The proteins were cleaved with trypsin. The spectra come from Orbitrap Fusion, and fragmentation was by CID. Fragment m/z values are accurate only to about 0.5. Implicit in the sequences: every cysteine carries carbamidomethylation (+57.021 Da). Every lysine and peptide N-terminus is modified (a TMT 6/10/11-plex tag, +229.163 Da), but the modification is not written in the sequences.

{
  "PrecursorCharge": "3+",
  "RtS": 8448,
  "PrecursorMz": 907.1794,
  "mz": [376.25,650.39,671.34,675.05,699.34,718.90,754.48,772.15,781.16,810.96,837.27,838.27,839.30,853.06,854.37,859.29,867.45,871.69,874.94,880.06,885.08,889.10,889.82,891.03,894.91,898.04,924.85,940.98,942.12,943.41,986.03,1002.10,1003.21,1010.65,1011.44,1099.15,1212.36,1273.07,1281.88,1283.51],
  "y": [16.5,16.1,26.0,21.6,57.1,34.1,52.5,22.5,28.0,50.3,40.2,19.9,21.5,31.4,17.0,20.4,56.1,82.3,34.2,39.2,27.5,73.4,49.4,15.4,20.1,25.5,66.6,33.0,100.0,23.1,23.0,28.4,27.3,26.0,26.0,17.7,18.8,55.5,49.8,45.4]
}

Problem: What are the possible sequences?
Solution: QIIDQDKHALLDVTPNAVDR [almost certain, 99%]

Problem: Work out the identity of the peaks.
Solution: 671.34 (y6), 772.15 (y7 +T), 871.69 (y8 +V), 1212.36 (y11 +LLD), 1283.51 (y12 +A), 889.82 (y14 2+ +KH), 699.34 (b4), 718.90 (b8 2+), 867.45 (b11 2+ +ALL), 924.85 (b12 2+ +D), 1273.07 (b19 2+), 854.37 (y8-NH3), 1002.10 (y16-H2O 2+), 650.39 (b7 2+ or b13 3+), 810.96 (b10 2+ or b18 3+)

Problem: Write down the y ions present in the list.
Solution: y6, y7, y8, y11, y12 and y14.